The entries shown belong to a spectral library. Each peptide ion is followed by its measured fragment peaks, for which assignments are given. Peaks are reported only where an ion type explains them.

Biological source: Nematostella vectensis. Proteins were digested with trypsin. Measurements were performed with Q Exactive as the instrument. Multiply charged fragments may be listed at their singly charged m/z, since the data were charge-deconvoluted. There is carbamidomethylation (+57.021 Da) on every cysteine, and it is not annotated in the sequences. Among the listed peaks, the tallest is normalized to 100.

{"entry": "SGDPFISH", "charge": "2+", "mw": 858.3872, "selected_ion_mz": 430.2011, "mz_array": [600.313,86.097,145.061,243.109,70.066,60.045,156.077,260.087,117.066,245.128,356.192,503.259,217.133,225.099,110.071,120.081,185.092,88.040,445.244,358.212,213.087,242.077], "intensity_array": [100,68,65,44,41,40,35,32,26,19,18,15,15,11,9,9,8,7,5,5,3,2], "annotation": ["y5","immonium L/I","b2","y2","immonium P","a1","y1","b3","a2","int(PF)","y3","y4","int(PF-28)","y2-18","immonium H","immonium F","int(DP-28)","immonium D","int(PFIS)","int(PFI)","int(DP)","b3-18"]}
Probability correct: 0.99

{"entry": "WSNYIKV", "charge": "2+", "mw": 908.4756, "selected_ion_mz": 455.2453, "mz_array": [159.092,86.097,246.181,136.076,72.081,84.081,365.145,118.087,723.401,534.198,371.133,202.082,242.186,359.265,87.056,229.155,391.199,274.119,278.114,250.118,478.227,636.367,522.328,246.123], "intensity_array": [100,56,43,28,28,26,22,16,12,10,10,9,8,8,6,5,5,5,5,4,4,4,4,4], "annotation": ["immonium W","immonium L/I","y2","immonium Y","immonium V","immonium K-17","int(SNY)","y1","y6","b4-17","b3-17","int(SN)","int(IK)","y3","immonium N","y2-17","int(NYI)","b2","int(NY)","int(NY-28)","int(SNYI)","y5","y4","a2"]}
Probability correct: 0.99

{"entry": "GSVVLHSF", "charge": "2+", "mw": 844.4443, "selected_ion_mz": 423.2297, "mz_array": [72.081,86.097,226.118,110.072,251.150,390.176,350.217,602.327,120.081,117.066,145.061,503.261,171.149,159.113,372.164,225.098,244.129,485.250,60.045,584.321,199.144,437.252,166.087,187.107,253.118], "intensity_array": [100,76,22,18,17,16,15,13,13,11,10,10,10,7,6,6,6,5,4,4,4,3,3,3,2], "annotation": ["immonium V","immonium L/I","b3-18","immonium H","int(LH)","y3","int(VLH)","y5","immonium F","a2","b2","y4","int(VV-28)","int(SV-28)","y3-18","int(HS)","b3","y4-18","immonium S","y5-18","int(VV)","int(VLHS)","y1","int(SV)","y2"]}
Probability correct: 0.99

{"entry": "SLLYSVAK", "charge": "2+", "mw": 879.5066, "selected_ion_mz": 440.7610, "mz_array": [86.097,72.081,173.129,129.102,84.081,147.113,201.123,680.396,130.086,567.313,404.251,136.076,218.151,227.175,199.180], "intensity_array": [100,63,55,23,22,19,17,15,12,8,8,7,5,5,5], "annotation": ["immonium L/I","immonium V","a2","y1-18","immonium K-17","y1","b2","y6","y1-17","y5","y4","immonium Y","y2","int(LL)","int(LL-28)"]}
Probability correct: 0.99